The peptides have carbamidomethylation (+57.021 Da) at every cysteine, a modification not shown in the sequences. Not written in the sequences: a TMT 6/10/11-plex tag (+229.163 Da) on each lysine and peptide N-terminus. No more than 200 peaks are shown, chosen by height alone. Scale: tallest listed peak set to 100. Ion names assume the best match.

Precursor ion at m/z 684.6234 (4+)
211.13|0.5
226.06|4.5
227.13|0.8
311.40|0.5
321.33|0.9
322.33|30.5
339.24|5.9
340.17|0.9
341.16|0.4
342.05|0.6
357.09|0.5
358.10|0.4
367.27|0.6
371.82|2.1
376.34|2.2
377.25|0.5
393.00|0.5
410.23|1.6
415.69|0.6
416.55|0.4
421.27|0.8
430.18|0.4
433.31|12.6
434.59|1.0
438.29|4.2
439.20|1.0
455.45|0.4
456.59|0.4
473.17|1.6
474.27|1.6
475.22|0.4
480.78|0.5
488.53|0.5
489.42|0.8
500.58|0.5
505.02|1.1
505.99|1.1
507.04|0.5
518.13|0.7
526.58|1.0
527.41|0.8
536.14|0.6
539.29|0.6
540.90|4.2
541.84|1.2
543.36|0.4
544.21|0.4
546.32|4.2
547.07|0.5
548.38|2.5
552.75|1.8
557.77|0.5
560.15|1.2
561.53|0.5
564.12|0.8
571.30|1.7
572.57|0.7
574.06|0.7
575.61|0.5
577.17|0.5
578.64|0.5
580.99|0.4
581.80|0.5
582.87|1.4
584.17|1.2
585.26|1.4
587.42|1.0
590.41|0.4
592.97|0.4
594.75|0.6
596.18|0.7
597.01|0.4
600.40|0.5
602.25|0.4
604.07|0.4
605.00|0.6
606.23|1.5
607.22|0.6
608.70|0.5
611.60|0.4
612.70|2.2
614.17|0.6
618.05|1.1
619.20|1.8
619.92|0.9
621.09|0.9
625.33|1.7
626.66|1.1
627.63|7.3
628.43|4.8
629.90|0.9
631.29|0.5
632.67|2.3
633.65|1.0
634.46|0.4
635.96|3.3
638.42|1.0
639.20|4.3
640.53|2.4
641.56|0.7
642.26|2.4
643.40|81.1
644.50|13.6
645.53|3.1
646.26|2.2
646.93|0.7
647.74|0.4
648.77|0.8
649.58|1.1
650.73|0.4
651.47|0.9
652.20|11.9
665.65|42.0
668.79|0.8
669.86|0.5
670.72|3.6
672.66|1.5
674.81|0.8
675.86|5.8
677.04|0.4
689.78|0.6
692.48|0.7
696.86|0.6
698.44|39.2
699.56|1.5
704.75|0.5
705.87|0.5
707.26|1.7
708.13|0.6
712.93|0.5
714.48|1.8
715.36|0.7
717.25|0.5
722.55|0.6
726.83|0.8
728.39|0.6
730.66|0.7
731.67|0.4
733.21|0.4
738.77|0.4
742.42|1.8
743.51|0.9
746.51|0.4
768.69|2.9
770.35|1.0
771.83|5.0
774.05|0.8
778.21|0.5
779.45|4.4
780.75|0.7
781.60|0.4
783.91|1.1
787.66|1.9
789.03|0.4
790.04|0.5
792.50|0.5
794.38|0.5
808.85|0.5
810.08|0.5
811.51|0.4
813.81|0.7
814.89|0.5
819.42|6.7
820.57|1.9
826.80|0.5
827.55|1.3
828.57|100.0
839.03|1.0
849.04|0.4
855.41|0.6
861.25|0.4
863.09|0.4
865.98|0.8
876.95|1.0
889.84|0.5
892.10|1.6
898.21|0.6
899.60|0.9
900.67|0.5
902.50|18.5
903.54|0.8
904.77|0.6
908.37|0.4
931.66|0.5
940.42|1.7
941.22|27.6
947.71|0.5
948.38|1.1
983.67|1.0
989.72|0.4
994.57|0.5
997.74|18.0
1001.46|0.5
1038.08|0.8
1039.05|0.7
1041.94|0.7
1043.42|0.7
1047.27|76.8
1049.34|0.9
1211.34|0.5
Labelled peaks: 376.34: y1, 433.31: y2, 546.32: y3, 643.40: y4, 322.33: y4^2, 371.82: y5^2, 540.90: y8^2, 771.83: b9^2, 828.57: b10^2, 941.22: b12^2, 997.74: b13^2, 1047.27: b14^2, 640.53: b2-H2O, 779.45: b10-H3PO4^2, 819.42: b10-H2O^2, 377.25: y1 M+1, 641.56: b2-H2O M+1, 644.50: y4 M+1
Assignment: KATNES[Phospho]EDEIPQLVPIGK (tentative); KAT[Phospho]NESEDEIPQLVPIGK (speculative)
Protein: Ribosomal L1 domain-containing protein 1 (RSL1D1, O76021)
Location: 356-373
Organism: Homo sapiens
Measured neutral mass: 2734.464 Da

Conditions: The material is from Homo sapiens. Sample conditions: strain: HEK293T; material: cells; extract: phosphopeptide enrichment (Fe-NTA); fraction: 6. Protease used: trypsin. Data were collected with CID fragmentation on Orbitrap Fusion Lumos. Expect fragment mass errors of up to 0.5 m/z.